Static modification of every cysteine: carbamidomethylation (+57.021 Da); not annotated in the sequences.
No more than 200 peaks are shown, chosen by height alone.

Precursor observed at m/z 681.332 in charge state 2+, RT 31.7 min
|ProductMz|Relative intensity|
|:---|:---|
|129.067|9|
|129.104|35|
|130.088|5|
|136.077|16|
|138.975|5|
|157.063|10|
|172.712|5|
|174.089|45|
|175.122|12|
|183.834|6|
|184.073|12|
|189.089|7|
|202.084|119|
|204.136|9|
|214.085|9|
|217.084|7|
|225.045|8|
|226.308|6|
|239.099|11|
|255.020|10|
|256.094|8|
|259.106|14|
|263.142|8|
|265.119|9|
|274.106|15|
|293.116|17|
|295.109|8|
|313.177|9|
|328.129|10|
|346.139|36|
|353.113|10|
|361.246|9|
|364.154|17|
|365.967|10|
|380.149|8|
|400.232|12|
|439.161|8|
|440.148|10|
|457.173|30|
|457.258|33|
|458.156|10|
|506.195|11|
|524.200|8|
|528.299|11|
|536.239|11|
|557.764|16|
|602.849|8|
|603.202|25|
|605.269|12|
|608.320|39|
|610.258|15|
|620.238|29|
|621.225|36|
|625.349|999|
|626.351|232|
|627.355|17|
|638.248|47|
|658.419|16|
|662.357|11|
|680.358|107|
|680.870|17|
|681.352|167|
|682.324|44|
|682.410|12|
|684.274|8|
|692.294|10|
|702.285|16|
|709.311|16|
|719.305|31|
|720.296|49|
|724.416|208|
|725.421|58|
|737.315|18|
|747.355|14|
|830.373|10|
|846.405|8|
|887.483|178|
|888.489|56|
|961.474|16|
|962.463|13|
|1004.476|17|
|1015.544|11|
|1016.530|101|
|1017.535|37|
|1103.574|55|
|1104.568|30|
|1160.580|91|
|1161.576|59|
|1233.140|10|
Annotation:
y1 +R: 175.122
y3 +PQ: 400.232
y4 +G: 457.258
y5 +A: 528.299
y6 +P: 625.349
y6(2+): 313.177
y7 +V: 724.416
y8 +Y: 887.483
y9 +E: 1016.530
y11 +GS: 1160.580
b2 +NS: 202.084
b3 +G: 259.106
b4 +S: 346.139
b6 +EY: 638.248
b7 +V: 737.315
y6-NH3: 608.320
b2-H2O: 184.073
b4-H2O: 328.129
b5-H2O: 457.173
b5-NH3: 458.156
b6-H2O: 620.238
b6-NH3: 621.225
b7-H2O: 719.305
b7-NH3: 720.296
a2: 174.089
internal-AG: 129.067
internal-SE-CO: 189.089
internal-SE: 217.084
internal-GSE-H2O: 256.094
internal-YV: 263.142
internal-EY-CO: 265.119
internal-GSE: 274.106
internal-EY: 293.116
internal-SEY: 380.149
imm(Y): 136.077
y6 M+1: 626.351
y6 M+2: 627.355
y7 M+1: 725.421
y8 M+1: 888.489
y9 M+1: 1017.535
y11 M+1: 1161.576
Top hit: NSGSEYVPAGPQR
How sure: high
Modified residues: none | Molecular formula: C57H88N18O21 | Matched intensity: 75% | Bond coverage: 10 of 12 | From protein: Lysyl oxidase homolog 1 (LOXL1, Q08397) | Precursor neutral mass: 1360.649 Da

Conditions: Origin (species): Homo sapiens. Fragmentation by HCD.